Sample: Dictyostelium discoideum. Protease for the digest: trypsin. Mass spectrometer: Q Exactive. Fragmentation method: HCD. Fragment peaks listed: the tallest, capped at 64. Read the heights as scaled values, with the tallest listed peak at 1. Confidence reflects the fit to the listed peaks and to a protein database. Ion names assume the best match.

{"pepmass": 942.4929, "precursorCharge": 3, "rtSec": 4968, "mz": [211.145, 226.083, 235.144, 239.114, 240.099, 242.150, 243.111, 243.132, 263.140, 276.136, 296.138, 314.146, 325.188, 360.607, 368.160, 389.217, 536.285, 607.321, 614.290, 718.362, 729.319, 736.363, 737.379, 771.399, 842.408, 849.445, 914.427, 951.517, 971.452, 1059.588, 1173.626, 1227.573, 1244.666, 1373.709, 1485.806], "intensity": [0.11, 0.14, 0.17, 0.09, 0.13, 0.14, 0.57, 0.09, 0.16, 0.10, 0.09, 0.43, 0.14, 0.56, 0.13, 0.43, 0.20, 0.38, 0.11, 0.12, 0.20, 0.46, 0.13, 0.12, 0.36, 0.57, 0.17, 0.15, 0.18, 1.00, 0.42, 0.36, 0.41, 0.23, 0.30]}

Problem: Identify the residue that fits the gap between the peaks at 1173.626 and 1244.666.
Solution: The interval measures 71.040 and matches alanine (A), residue mass 71.037.

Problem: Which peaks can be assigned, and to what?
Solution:
389.217  y4
536.285  y5
607.321  y6
736.363  y7
849.445  y8
1059.588  y10
1173.626  y11
1244.666  y12
1485.806  y14
243.111  b2
314.146  b3
729.319  b8
842.408  b9
971.452  b10
1227.573  b12
718.362  y7-H2O
226.083  b2-NH3
296.138  b3-H2O
211.145  internal-PI
242.150  internal-QI
276.136  internal-AFG
325.188  internal-NPI

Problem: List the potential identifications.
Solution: NQAN[+0.9840]GSGVLEQQILQANPILEAFGNAK - 90%

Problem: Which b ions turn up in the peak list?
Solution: b2, b3, b8, b9, b10 and b12.

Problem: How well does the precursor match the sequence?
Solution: Theoretical m/z = 942.4858, thus error = +7.5 ppm.